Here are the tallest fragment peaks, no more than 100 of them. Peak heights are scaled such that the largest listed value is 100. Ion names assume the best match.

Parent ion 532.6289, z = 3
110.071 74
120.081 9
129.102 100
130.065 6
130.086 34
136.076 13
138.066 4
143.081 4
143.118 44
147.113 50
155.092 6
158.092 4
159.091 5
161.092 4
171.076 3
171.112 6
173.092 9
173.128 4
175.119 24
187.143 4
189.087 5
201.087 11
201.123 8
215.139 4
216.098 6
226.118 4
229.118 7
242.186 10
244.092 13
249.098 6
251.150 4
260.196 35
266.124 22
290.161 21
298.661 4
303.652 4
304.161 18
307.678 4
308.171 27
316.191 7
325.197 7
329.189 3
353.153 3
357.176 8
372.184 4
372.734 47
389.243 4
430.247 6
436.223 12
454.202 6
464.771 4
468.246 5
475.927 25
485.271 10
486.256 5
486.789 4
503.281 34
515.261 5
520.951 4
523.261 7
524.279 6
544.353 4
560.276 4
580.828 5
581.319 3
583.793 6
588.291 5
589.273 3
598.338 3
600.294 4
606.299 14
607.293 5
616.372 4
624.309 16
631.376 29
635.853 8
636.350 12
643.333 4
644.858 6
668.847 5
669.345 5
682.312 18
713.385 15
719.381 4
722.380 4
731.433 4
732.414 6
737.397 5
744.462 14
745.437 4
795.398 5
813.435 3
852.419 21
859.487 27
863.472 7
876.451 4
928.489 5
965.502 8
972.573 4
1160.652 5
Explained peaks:
Imm-H 110.071
y1-H2O 129.102
y1-NH3 130.086
a2 143.118
y1 147.113
int(ST-CO) 161.092
int(ST-H2O) 171.076
b2 171.112
int(TI-CO) 187.143
int(ST) 189.087
int(ID-CO) 201.123
int(TI) 215.139
int(QS) 216.098
int(ID) 229.118
y2-H2O 242.186
int(NE) 244.092
int(IH) 251.150
y2 260.196
int(HQ) 266.124
b3-H2O 290.161
b6-H2O^2 303.652
y5-NH3^2 307.678
b3 308.171
y5^2 316.191
int(HQS) 353.153
int(NEL) 357.176
int(KNE) 372.184
y6^2 372.734
y3 389.243
y7^2 430.247
int(HQST) 454.202
y12^3 475.927
y4-H2O 485.271
y4-NH3 486.256
y8^2 486.789
y4 503.281
b5 523.261
y10^2 580.828
b6-H2O 606.299
b6 624.309
y5 631.376
y11-H2O^2 635.853
y11-NH3^2 636.350
y11^2 644.858
b12^2 668.847
b12^2 13C 669.345
y12^2 713.385
b7-H2O 719.381
b7 737.397
y6 744.462
b8 852.419
y7 859.487
b9 965.502
y8 972.573
y10 1160.652
Best match: GIHQSTIDLKNELK (0.99)
Formula: C69H118N20O23; Monoisotopic mass: 1594.8679 Da; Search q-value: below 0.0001; Organism: Homo sapiens; Residues whose order the peaks leave open: G1-I2

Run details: Species in the dataset: Homo sapiens and Mus musculus. Protease: trypsin. Instrument used: Q Exactive.